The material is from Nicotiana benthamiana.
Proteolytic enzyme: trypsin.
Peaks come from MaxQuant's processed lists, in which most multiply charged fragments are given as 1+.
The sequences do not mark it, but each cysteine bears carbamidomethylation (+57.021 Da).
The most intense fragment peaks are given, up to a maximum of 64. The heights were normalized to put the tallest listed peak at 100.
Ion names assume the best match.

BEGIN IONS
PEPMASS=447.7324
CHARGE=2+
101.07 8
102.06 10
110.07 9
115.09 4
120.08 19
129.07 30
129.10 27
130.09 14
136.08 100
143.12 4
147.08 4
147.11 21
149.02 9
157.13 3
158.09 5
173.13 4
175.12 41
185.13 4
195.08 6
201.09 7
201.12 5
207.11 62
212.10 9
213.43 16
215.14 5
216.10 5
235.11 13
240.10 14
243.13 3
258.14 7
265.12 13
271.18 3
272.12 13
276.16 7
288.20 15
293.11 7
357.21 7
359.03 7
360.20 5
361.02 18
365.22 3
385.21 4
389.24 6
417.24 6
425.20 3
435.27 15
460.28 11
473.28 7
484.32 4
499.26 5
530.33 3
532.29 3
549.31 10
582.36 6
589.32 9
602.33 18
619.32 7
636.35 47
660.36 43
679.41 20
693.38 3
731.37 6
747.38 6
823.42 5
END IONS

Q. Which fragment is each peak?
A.
immonium E: 102.06
y1-H2O+: 129.10
y1-NH3+: 130.09
immonium Y: 136.08
y1+: 147.11
a2+: 207.11
b2+: 235.11
y2-H2O+: 258.14
int AEA: 272.12
y2+: 276.16
int AEAL: 385.21
y3+: 389.24
y4+: 460.28
y5+: 589.32
y6+: 660.36
y7+: 823.42

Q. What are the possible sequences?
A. AYAEALEK
Est. probability: 0.99
Other possibilities: none found

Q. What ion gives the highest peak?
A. m/z 136.08 is labelled immonium Y, which refers to the immonium ion of tyrosine.